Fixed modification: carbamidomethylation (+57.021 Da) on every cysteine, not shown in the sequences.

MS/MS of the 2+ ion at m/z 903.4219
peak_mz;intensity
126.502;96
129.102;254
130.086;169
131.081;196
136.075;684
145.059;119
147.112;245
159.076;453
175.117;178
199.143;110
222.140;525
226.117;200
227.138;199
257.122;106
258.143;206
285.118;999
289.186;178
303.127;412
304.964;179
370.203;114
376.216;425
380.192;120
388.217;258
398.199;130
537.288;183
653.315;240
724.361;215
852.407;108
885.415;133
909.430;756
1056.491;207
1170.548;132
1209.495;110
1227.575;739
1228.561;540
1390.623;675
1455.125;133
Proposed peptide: SASGIYGNFGQANYSAAK - 99%
Modifications: none
Monoisotopic mass: 1804.8380 Da
Precursor mass error: -4.9 ppm
Intensity explained: 71%
Cleavages seen: 13 of 17
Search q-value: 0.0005
Source protein: Peroxisomal multifunctional enzyme type 2 (Hsd17b4, P51660)
Residues: 151-168
Species: Mus musculus
Order not fixed by the main ion series: S1-A2, S3-G4, N13-Y14
Assigned peaks: 147.112 -> y1, 289.186 -> y3, 376.216 -> y4, 653.315 -> y6, 724.361 -> y7, 852.407 -> y8, 909.430 -> y9, 1056.491 -> y10, 1170.548 -> y11, 1227.575 -> y12, 1390.623 -> y13, 159.076 -> b2, 303.127 -> b4, 129.102 -> y1-H2O, 130.086 -> y1-NH3, 285.118 -> b4-H2O, 398.199 -> b5-H2O, 131.081 -> a2, 145.059 -> int. SG, 257.122 -> int. GQA, 258.143 -> int. SGI, 136.075 -> imm. Y

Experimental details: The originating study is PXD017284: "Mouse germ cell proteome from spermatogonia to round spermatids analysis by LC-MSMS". The biological material was derived from Mus musculus. Experimental condition: material: male germ cells; fraction: fraction 4. The proteins had been digested by trypsin. Measured on Q Exactive HF (HCD).